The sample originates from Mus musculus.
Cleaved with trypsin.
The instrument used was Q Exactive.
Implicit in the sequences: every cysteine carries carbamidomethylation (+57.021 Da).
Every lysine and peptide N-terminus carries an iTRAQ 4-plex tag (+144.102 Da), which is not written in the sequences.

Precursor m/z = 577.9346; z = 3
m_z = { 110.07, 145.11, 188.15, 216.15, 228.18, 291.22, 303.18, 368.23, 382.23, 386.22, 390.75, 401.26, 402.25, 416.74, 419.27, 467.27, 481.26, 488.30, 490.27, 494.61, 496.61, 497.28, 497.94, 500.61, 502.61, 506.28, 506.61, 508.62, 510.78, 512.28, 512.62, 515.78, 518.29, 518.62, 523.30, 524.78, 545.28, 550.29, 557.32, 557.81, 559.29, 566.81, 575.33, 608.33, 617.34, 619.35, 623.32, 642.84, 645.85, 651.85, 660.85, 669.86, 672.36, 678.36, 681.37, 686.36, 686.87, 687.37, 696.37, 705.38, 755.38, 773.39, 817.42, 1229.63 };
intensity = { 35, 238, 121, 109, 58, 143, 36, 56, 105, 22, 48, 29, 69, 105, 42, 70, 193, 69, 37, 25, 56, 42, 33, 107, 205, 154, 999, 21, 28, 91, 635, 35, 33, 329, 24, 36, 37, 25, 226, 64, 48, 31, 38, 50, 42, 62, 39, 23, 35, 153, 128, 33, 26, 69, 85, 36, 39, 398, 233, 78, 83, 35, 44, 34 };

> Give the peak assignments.
145.11 whole tag, 481.26 b7-H3PO4++, 291.22 y1, 188.15 a1, 216.15 b1, 416.74 b6-H3PO4++, 382.23 b5++, 402.25 y2-NH3, 488.30 y3-H3PO4, 419.27 y2, 575.33 y4-H3PO4, 545.28 p-H3PO4+++, 524.78 b8-H3PO4++, 303.18 b2, 401.26 y2-H2O, 386.22 b3-H2O

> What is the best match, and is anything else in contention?
ASTSKS(+79.97)ESS(+79.97)QK 85% or AST(+79.97)SKSESS(+79.97)QK 5%
The fragments leave the site open.

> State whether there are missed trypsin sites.
The peptide has 1, after K5.

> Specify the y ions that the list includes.
y1 and y2.